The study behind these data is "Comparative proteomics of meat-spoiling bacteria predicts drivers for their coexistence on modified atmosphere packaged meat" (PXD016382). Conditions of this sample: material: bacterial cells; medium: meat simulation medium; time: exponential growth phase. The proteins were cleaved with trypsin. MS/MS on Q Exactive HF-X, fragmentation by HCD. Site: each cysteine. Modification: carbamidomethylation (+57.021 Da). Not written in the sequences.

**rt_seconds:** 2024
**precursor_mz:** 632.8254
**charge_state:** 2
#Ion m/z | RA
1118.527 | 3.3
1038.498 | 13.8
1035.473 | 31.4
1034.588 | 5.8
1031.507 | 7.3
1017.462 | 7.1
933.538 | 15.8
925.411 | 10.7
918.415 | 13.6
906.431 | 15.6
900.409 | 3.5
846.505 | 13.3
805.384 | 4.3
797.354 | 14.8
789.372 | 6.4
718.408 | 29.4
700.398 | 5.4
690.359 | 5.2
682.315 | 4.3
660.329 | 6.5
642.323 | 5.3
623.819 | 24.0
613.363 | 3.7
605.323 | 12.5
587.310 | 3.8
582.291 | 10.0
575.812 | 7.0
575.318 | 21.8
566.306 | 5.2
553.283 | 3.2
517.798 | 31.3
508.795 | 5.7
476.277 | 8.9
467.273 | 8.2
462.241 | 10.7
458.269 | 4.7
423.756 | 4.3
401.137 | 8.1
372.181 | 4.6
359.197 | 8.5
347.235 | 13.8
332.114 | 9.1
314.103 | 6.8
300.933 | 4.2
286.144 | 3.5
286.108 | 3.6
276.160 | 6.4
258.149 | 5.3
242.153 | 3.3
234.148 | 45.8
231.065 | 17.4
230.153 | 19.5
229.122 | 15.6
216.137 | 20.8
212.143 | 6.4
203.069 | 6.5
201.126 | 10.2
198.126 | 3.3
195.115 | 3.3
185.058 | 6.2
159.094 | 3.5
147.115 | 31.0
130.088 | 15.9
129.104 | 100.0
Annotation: y1 at 147.115; y2 at 234.148; y3 at 347.235; y4 at 476.277; y5 at 605.323; y6 at 718.408; y7 at 846.505; y7^2+ at 423.756; y8 at 933.538; y8^2+ at 467.273; y9 at 1034.588; y9^2+ at 517.798; b2 at 231.065; b3 at 332.114; b6 at 660.329; b7 at 789.372; b8 at 918.415; b9 at 1031.507; b10 at 1118.527; y1-18 at 129.104; y1-17 at 130.088; y2-18 at 216.137; y4-18 at 458.269; y5-18 at 587.310; y6-18 at 700.398; y9-18^2+ at 508.795; y10-18^2+ at 566.306; b3-18 at 314.103; b4-18 at 401.137; b6-18 at 642.323; b8-18 at 900.409; a2 at 203.069; prec-18^2+ at 623.819; internal IS at 201.126; internal LEE at 372.181
Best match: DDTSKLEEISK - 0.99
PTMs: none; Monoisotopic mass: 1263.6194 Da; Error: +13.3 ppm; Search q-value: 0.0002; From protein: Serine hydroxymethyltransferase (glyA, A0AAW8R6U3); Location: 387-397; Protein's organism: Carnobacterium divergens; Measured neutral mass: 1263.636 Da; Residues the ladder does not order: none
Likely co-fragmented peptide: TKETDDIWEK/2 at m/z 632.82, with b2 at 230.153; y2 at 276.160; b3 at 359.197; y3 at 462.241; y5 at 690.359; y6 at 805.384; y7 at 906.431; y8 at 1035.473